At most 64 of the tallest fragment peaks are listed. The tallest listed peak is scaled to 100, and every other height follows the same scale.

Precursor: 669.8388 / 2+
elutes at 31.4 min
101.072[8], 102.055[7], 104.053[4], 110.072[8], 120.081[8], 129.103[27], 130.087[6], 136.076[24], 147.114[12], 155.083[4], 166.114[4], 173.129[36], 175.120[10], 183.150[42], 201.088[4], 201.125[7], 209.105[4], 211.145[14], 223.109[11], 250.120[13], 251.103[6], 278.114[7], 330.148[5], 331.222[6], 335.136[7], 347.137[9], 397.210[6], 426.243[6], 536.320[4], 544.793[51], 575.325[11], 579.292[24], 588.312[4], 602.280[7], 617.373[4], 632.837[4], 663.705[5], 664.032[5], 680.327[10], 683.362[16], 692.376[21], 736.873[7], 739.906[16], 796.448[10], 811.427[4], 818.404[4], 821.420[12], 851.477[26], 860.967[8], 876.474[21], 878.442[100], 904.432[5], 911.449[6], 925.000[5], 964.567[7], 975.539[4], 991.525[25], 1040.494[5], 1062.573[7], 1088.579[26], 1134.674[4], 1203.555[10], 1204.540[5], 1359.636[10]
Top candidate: YSPIGELGEFAR
Est. probability: 99%
Formula: C61H91N15O19
Share of listed intensity explained: 50%
Backbone bonds with an ion: 8 of 11
Source protein: Stage V sporulation protein T (DEACI_0532, A0A8S0W1U2)
Taxon: Acididesulfobacillus acetoxydans
Neutral mass: 1337.663 Da
Fragment matches: 102.055 Imm-E, 120.081 Imm-F, 136.076 Imm-Y, 175.120 y1, 183.150 internal PI-CO, 211.145 internal PI, 223.109 a2, 251.103 b2, 330.148 b3-H2O, 397.210 internal PIGE, 544.793 y10^2+, 579.292 y5, 588.312 y11^2+, 692.376 y6, 821.420 y7, 878.442 y8, 991.525 y9, 1088.579 y10

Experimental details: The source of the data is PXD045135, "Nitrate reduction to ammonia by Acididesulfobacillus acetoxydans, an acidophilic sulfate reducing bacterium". Sample: Acididesulfobacillus acetoxydans. Protease: trypsin. Mass spectrometer: Orbitrap Exploris 480. Fragmentation method: HCD.